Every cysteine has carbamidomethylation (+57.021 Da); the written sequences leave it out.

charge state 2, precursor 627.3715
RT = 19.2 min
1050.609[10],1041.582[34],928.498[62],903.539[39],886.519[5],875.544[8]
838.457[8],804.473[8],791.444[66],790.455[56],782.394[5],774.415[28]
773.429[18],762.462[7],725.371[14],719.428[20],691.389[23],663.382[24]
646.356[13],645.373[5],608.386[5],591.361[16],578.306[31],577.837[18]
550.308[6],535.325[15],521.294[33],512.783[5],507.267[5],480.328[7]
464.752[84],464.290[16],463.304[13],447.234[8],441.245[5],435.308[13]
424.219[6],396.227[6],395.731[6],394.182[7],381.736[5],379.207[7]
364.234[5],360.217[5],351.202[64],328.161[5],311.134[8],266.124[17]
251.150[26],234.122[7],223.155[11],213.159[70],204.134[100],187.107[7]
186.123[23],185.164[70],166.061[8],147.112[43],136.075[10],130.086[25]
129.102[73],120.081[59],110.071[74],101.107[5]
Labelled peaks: 147.112 -> y1; 204.134 -> y2; 351.202 -> y3; 464.290 -> y4; 535.325 -> y5; 663.382 -> y6; 791.444 -> y7; 396.227 -> y7(2+); 928.498 -> y8; 464.752 -> y8(2+); 1041.582 -> y9; 521.294 -> y9(2+); 577.837 -> y10(2+); 213.159 -> b2; 463.304 -> b4; 591.361 -> b5; 360.217 -> b6(2+); 790.455 -> b7; 395.731 -> b7(2+); 903.539 -> b8; 1050.609 -> b9; 129.102 -> y1-H2O; 130.086 -> y1-NH3; 186.123 -> y2-H2O; 187.107 -> y2-NH3; 646.356 -> y6-NH3; 774.415 -> y7-NH3; 512.783 -> y9-NH3(2+); 773.429 -> b7-NH3; 886.519 -> b8-NH3; 185.164 -> a2; 435.308 -> a4; 762.462 -> a7; 875.544 -> a8; 223.155 -> int(LH-CO); 251.150 -> int(LH); 266.124 -> int(HQ); 328.161 -> int(QQA); 364.234 -> int(LLH); 379.207 -> int(LHQ); 394.182 -> int(HQQ); 441.245 -> int(QQAL); 507.267 -> int(LHQQ); 101.107 -> immonium K; 110.071 -> immonium H; 120.081 -> immonium F
Sequence: VLLHQQALFGK
Certainty: 99%
PTMs: none
Chemical formula: C59H96N16O14
Precursor mass error: -0.6 ppm
Bonds covered: 10 of 10
Specificity: one end was not made by the enzyme

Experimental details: The protease here was trypsin. The mass spectrometer was Orbitrap Exploris 480.